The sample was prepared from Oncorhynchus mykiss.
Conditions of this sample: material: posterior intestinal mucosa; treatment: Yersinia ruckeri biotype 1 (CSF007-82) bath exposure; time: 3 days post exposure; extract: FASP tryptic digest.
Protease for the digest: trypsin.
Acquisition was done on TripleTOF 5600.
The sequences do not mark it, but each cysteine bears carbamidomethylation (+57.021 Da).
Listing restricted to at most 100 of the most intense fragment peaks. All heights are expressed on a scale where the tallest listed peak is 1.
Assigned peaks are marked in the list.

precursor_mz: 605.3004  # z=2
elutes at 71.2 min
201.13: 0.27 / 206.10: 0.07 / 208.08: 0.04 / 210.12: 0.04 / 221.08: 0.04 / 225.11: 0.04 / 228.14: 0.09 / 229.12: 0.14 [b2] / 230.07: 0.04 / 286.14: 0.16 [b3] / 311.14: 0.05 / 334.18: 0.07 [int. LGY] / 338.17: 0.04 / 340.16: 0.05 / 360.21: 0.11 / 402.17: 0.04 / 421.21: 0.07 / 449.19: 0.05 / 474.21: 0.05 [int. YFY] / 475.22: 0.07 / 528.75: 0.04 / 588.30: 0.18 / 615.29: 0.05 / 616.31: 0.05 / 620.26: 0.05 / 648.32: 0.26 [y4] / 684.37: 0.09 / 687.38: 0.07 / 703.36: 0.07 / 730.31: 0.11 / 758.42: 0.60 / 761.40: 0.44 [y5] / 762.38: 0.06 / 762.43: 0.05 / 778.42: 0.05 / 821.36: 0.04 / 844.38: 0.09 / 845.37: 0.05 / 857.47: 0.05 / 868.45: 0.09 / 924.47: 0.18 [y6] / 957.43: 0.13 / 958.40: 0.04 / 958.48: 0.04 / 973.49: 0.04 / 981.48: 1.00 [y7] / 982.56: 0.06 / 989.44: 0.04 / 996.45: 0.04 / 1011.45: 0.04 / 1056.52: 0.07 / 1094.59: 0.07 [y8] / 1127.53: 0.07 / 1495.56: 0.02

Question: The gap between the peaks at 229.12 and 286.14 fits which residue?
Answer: Gap of 57.02 observed, consistent with residue mass 57.02 for glycine (G).

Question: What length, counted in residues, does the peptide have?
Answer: It has 9 residues.

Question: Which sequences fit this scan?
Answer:
#1 DLGYLYFYR - almost certain, 98%

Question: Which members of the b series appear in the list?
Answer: b2 and b3.

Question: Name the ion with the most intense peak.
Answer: mz=981.48; ion=y7; description=the last 7 residues (GYLYFYR), charge 1+